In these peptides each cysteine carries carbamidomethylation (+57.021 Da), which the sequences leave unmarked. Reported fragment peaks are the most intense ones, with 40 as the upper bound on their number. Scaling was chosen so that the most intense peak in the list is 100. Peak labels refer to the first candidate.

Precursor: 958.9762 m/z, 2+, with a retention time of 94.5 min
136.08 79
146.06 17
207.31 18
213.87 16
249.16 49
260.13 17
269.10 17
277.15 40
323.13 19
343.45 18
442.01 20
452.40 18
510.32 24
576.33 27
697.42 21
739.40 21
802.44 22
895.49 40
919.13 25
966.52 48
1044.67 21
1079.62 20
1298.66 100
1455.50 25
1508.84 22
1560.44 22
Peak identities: 136.08 is imm. Y | 249.16 is a2 | 966.52 is y9 | 277.15 is b2 | 895.49 is y8 | 576.33 is y5 | 739.40 is y6 | 1079.62 is y10
Putative IDs:
#1 YLEGTNCIAGVYLQSTK (confidence 0.90)
Mods: only the fixed ones
Formula: C84H133N21O28S
Theoretical neutral mass: 1915.9350 Da
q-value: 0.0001
Organism: Sparus aurata
Precursor neutral mass: 1915.938 Da
Stretches of unproven order: Y1-L2, E3-C7, G10-V11, L13-K17

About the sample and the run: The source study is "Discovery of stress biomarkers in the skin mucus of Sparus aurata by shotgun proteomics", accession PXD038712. Species: Sparus aurata. Sample details: material: skin mucus; treatment: hypoxia. Enzymatic digestion was performed using trypsin. Measured on Q Exactive.